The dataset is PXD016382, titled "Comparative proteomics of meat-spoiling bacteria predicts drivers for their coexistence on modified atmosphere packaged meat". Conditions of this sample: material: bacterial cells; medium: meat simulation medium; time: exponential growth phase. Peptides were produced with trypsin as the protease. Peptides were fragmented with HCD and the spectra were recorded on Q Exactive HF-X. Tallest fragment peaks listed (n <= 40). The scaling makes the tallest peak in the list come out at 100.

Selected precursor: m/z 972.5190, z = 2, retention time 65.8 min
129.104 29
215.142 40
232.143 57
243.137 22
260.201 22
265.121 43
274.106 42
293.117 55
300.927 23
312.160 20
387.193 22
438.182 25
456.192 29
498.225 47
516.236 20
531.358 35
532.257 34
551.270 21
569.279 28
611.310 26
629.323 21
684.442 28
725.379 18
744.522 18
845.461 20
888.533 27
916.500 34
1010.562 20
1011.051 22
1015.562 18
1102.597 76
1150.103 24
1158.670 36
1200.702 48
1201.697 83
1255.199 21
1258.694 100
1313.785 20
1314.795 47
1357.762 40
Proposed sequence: EWGTLVGVSVASLIGGAN[+0.9840]GR [90%]
Modifications: deamidation on N18
Chemical formula: C85H138N24O28
Intensity explained: 33%
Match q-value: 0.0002
Protein's organism: Leuconostoc gelidum
Measured neutral mass: 1943.023 Da
Stretches of unproven order: E1-L5, G7-V8, S12-I14, G15-N18, G19-R20
Annotated peaks: 232.14 y2+; 532.26 y6+; 845.46 y9+; 916.50 y10+; 1015.56 y11+; 1102.60 y12+; 1258.69 y14+; 1357.76 y15+; 456.19 b4-H2O+; 569.28 b5-H2O+; 725.38 b7-H2O+